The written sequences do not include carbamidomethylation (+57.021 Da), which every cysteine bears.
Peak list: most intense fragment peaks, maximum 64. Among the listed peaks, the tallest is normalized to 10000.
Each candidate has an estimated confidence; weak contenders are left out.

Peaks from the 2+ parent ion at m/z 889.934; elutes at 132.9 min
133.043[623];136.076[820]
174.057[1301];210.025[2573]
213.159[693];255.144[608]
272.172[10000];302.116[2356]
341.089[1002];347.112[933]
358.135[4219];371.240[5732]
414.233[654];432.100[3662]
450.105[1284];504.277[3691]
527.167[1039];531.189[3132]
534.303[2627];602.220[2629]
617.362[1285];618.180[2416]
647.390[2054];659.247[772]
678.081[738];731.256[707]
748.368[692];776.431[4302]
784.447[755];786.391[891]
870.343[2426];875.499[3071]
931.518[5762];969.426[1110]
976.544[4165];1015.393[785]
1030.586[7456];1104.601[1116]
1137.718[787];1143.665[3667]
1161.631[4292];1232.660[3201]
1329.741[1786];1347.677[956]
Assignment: ECCWLVSNIIAGTQK
Assignment confidence: 90%
Not ruled out: none close
Modified residues: only the fixed ones
Protein match: Importin subunit alpha-2 (ima-2, P91276)
Location: 364-378
Protein's organism: Caenorhabditis elegans
Order not fixed by the main ion series: E1-C3, S7-I9, A11-K15
Identified fragments:
- Imm-C(cam), 133.04
- y8-17^2+, 414.23
- b3-18, 432.10
- b3, 450.11
- y5, 504.28
- y6, 617.36
- b4-18, 618.18
- b5-18, 731.26
- y9, 931.52
- y10, 1030.59
- y11, 1143.67
- y12, 1329.74

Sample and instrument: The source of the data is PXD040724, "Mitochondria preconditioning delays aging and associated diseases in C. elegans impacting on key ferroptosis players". This one is from Caenorhabditis elegans. Conditions of this sample: material: whole worms; extract: tryptic digest of worm lysate. The proteins were cleaved with trypsin. Acquisition was done on Q Exactive.